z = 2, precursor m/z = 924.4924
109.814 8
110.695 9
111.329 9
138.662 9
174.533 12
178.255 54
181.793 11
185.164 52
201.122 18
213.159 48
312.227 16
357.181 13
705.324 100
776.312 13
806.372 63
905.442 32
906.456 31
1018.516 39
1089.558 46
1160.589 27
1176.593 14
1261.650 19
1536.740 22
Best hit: VIVTSSTAALVTPTDMNK
Match probability: 99%
Modifications: none; Chemical formula: C79H138N20O28S; Monoisotopic mass: 1846.9710 Da; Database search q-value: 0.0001; Measured neutral mass: 1846.970 Da; Order taken from the database: V1-I2, T4-S6, P13-K18
Peaks accounted for:
y6 705.324
y7 806.372
y8 905.442
y9 1018.516
y10 1089.558
y11 1160.589
y12 1261.650
y15 1536.740
b2 213.159
b3 312.227
a2 185.164
internal VT 201.122

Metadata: The sample: organism: Saccharomyces cerevisiae. Cleavage enzyme: trypsin. Fragmentation = HCD.